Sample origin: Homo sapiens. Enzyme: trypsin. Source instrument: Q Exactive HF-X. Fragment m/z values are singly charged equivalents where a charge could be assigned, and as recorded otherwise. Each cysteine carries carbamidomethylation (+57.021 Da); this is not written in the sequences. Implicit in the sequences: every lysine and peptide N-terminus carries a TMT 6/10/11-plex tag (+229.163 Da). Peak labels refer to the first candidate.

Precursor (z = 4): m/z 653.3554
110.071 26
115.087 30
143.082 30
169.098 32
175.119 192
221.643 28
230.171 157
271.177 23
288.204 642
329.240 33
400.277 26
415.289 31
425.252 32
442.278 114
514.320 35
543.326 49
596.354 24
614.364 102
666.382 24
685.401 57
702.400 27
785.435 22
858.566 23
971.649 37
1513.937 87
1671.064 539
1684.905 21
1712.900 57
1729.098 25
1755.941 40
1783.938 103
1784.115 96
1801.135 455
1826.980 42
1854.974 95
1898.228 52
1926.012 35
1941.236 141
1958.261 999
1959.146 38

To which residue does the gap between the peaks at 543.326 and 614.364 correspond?
A residue mass of 71.037, that of alanine (A), matches the observed gap of 71.038.

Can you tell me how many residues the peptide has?
Length: 25 residues.

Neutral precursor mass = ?
The expression (m/z − 1.00728) × 4 evaluates to 2609.392 Da.

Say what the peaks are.
mz,ion
175.119,y1 +R
442.278,y4 +PAV
221.643,y4²⁺
543.326,y5 +T
614.364,y6 +A
685.401,y7 +A
329.240,b1 +V
400.277,b2 +A
514.320,b3 +N
702.400,b5 +TS
1712.900,b15
1783.938,b16 +A
1854.974,b17 +A
1926.012,b18 +A
425.252,y4-NH3
596.354,y6-H2O
785.435,b6-H2O
1684.905,a15
1755.941,a16
1826.980,a17
230.171,tag ion

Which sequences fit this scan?
VANTSTQTMGPRPAAAAAAATPAVR
Est. probability: 0.99
Could also be: nothing close

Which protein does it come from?
Polyadenylate-binding protein 1 (PABPC1, P11940), residues 482 to 506.

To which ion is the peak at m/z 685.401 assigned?
The signal at m/z 685.401 corresponds to y7, namely the last 7 residues (AATPAVR), charge 1+.